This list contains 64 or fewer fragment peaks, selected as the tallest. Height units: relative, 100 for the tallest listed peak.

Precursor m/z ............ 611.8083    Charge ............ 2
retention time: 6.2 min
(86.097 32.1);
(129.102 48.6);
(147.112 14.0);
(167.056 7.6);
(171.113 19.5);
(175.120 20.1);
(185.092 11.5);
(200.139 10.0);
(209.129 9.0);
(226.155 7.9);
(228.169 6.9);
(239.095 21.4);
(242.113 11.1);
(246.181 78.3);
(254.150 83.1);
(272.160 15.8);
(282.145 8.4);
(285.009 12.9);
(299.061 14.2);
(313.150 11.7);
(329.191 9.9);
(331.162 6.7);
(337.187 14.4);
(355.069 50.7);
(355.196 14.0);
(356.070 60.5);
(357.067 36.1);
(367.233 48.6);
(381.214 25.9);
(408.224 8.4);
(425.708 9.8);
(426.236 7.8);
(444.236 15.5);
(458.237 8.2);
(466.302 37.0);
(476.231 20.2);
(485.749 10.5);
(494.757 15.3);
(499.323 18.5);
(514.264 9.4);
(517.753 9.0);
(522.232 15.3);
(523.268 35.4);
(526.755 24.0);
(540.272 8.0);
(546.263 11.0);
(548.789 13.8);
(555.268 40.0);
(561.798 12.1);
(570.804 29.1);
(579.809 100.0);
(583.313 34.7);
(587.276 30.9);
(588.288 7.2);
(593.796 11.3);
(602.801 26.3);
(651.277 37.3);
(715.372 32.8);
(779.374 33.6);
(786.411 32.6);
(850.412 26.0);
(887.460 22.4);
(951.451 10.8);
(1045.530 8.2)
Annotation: y1 +R (175.120), y4 +EM[+15.9949]A (522.232), y5 +E (651.277), y6 +K (779.374), y7 +A (850.412), y7++ (425.708), y8 +T (951.451), y8++ (476.231), y9++ +T (526.755), y10++ +G (555.268), b2 +LG (171.113), b3 +T (272.160), y3-CH4SO (329.191), y4-CH4SO (458.237), y5-CH4SO (587.276), y6-CH4SO (715.372), y7-CH4SO (786.411), y8-CH4SO (887.460), y8-CH4SO++ (444.236), y9-CH4SO++ (494.757), y9-H2O++ (517.753), y10-CH4SO (1045.530), y10-CH4SO++ (523.268), y10-H2O++ (546.263), b3-H2O (254.150), b4-H2O (355.196), b5-H2O (426.236), p-CH4SO++ (579.809), p-H2O++ (602.801), int(GTTA) (331.162), immonium L/I (86.097)
Interpretation: LGTTAKEEM[+15.9949]AR
ID confidence: secure, 99%
Modifications: oxidation on M9 | Chemical formula: C49H87N15O19S | Calculated mass: 1221.6023 Da | Share of listed intensity explained: 52% | Backbone bonds with an ion: 8 of 10 | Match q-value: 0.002 | Species: Rattus norvegicus

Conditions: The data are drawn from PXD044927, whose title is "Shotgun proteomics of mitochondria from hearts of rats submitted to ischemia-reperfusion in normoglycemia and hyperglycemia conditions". Derived from Rattus norvegicus. Experimental condition: material: cardiac mitochondria; treatment: ex vivo ischemia-reperfusion; medium: hyperglycemic Krebs-Henseleit buffer. Digestion was done with trypsin. The experiment used Q Exactive HF as its mass spectrometer.